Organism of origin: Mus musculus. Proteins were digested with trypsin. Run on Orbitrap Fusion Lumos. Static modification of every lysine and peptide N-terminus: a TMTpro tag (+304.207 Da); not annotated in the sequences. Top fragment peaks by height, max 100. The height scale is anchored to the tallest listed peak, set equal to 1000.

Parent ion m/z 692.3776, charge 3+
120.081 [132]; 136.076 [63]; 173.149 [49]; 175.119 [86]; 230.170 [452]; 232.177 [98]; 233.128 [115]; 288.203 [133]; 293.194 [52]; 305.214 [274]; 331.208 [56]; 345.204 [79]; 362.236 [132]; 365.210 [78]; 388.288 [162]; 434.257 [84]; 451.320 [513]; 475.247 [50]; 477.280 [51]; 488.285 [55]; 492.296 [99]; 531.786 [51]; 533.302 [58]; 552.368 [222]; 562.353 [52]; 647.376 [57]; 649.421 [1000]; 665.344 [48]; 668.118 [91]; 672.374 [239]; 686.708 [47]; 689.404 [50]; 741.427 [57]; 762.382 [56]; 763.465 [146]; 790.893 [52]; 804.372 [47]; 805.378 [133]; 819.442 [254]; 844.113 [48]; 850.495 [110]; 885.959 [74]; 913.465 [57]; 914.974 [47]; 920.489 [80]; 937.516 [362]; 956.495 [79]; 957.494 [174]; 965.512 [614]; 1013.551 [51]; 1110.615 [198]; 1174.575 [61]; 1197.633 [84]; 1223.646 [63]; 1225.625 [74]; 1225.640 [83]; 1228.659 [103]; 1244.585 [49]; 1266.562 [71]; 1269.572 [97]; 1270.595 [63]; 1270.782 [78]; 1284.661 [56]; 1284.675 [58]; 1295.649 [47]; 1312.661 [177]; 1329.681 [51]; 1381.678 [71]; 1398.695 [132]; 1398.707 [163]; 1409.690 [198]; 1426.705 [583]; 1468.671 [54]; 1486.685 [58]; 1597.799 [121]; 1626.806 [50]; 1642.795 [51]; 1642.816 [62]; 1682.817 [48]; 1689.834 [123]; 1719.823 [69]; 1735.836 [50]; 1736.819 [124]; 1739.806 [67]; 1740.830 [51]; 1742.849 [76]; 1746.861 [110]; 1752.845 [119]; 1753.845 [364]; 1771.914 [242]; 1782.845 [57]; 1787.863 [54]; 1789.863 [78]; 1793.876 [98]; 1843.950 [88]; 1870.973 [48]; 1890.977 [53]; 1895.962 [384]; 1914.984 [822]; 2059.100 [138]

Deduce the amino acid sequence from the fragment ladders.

The precursor ion at m/z 692.3776 carries charge 3+, so its neutral mass is 2074.111 Da.

Reading the y ions from the C-terminus, with water plus a proton (19.018) as the start:
y1 451.320: +432.302 = K(+304.21)
y2 552.368: +101.048 = T
y3 649.421: +97.053 = P
y4 763.465: +114.044 = N
y5 850.495: +87.030 = S
y6 1013.551: +163.056 = Y
y7 1110.615: +97.064 = P
Beyond the last y ion, up to the whole peptide (MH+): 964.50 = a gap, not read here

With a proton (1.007) as the starting point, the b ladder from the N-terminus reads:
b1 362.236: +361.229 = G with the terminal +304.21
b3 533.302: +171.066 = perhaps G + N (order unknown)
b4 689.404: +156.102 = R
b6 965.512: +276.108 = perhaps E + F (order unknown)
b8 1225.625: +260.113 = perhaps L/I + M(+15.99), or P + Y (order unknown)
b9 1312.661: +87.036 = S
b10 1426.705: +114.044 = N
MH+ less water exceeds the last b ion by 630.40, corresponding to a gap, not read here

These steps get as far as G[171.066 Da]R[276.108 Da]PYSNPTK, leaving the gaps open.

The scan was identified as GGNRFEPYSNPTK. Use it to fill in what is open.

Gap 171.066 -> GN (171.064)
Gap 276.108 -> FE (276.111)
Calculated mass 2074.109 Da; observed 2074.111 Da.

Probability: 99%
Peaks accounted for:
m/z 120.08: immonium F
m/z 136.08: immonium Y
m/z 305.21: cleaved tag
m/z 345.20: b4²⁺
m/z 362.24: b1
m/z 451.32: y1
m/z 531.79: b7²⁺
m/z 533.30: b3
m/z 552.37: y2
m/z 649.42: y3
m/z 672.37: b4-NH3
m/z 686.71: prec-NH3³⁺
m/z 689.40: b4
m/z 762.38: b11²⁺
m/z 763.47: y4
m/z 819.44: b5-NH3
m/z 850.50: y5
m/z 937.52: a6
m/z 965.51: b6
m/z 1013.55: y6
m/z 1110.62: y7
m/z 1197.63: a8
m/z 1225.63: b8
m/z 1284.66: a9
m/z 1312.66: b9
m/z 1398.71: a10
m/z 1409.69: b10-NH3
m/z 1426.71: b10